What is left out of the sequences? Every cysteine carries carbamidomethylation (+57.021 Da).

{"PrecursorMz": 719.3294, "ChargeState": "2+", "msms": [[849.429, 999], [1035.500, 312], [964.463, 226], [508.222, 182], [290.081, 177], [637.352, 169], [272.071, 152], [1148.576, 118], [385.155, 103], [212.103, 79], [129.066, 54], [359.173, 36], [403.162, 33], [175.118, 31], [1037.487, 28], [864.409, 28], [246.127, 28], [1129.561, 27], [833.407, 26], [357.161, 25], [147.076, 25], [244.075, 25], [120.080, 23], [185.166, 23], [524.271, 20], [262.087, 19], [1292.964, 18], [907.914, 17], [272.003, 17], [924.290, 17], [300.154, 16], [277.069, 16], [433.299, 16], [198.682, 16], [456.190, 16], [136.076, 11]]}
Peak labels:
175.12: y1 +R
524.27: y4 +AFM
637.35: y5 +L
849.43: y7 +PD
964.46: y8 +D
1035.50: y9 +A
1148.58: y10 +I
290.08: b2 +EC
403.16: b3 +I
272.07: b2-H2O
385.16: b3-H2O
456.19: b4-H2O
262.09: a2
300.15: internal IAD
120.08: F immonium
Shortlist: {"ECIADPDLAFMR": 0.99}
Mods: only the fixed ones; Precursor error: +1.0 ppm; Matched intensity: 77%; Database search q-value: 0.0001; Neutral mass: 1436.644 Da; Stretches of unproven order: E1-C2, P6-D7, A9-M11

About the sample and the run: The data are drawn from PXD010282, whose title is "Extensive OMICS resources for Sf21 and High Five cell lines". Species in the dataset: Spodoptera frugiperda and Trichoplusia ni. Recorded for this sample: strain: High Five; material: cells; extract: tryptic peptides, high pH reversed-phase prefractionated; method: MaxQuant Andromeda peak list, HCD FTMS. Digestion enzyme: trypsin. Where isotope peaks gave a fragment's charge, it was converted to its singly charged m/z.